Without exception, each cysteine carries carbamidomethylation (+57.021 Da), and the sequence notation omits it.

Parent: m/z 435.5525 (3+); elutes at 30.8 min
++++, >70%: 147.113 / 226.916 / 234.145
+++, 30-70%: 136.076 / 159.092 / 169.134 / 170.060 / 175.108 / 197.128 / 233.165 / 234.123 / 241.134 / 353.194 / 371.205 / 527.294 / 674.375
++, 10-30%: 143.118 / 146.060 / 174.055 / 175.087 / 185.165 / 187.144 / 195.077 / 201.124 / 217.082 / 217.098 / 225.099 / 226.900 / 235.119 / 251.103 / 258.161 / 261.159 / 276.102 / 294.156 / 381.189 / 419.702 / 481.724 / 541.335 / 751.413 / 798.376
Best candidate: NFQM[+15.9949]QLGVHSK [high, 90%]
Modified residues: oxidation on M4
Chemical formula: C56H89N17O17S
Intensity explained: 30%
Bonds covered: 4 of 10
Order not fixed by the main ion series: N1-L6, G7-V8
Matched peaks:
ion	m/z
y1	147.11
y2	234.15
y5	527.29
a2	234.12
y3	371.21
y3-H2O	353.19
GVH internal	294.16
GVHS internal	381.19
y7-NH3	751.41

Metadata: The peptides result from digestion with trypsin. The mass spectrometer used was Orbitrap Exploris 480, with HCD as the fragmentation method.